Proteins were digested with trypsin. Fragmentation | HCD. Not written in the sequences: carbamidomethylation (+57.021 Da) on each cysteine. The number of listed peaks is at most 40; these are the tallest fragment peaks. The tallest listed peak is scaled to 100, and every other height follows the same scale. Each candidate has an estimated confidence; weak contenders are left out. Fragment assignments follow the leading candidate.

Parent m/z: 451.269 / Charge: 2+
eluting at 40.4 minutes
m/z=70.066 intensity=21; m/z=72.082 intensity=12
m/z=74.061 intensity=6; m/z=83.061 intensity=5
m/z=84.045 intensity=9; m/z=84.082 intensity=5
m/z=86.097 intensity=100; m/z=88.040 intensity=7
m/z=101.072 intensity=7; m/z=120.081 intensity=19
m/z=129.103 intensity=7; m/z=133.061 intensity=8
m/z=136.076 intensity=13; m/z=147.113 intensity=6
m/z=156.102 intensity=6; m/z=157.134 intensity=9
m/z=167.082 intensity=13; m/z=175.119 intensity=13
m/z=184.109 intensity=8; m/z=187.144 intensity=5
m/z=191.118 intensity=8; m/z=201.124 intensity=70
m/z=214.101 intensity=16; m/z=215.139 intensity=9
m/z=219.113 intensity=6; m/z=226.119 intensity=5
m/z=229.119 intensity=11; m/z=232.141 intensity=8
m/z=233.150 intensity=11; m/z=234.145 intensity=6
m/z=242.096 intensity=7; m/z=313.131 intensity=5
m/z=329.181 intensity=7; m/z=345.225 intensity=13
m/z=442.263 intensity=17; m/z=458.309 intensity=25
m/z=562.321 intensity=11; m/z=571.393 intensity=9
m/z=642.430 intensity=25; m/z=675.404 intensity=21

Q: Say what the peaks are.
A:
84.045  imm(Q-17)
86.097  imm(L/I)
101.072  a(1)
175.119  y(1)
232.141  y(2)
242.096  b(2)-18
313.131  b(3)-18
345.225  y(3)
442.263  parent-18^2+
458.309  y(4)
571.393  y(5)
642.430  y(6)

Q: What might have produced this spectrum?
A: QMAILLGR
Confidence: 99%

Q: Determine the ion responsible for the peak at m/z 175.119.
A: The peak at m/z 175.119 is assigned to y(1), which represents the last residue (R), charge 1+.

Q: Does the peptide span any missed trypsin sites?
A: There are none.

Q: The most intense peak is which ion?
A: That peak, m/z 86.097, is imm(L/I): the immonium ion of leucine or isoleucine.

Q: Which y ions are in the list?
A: y1, y2, y3, y4, y5 and y6.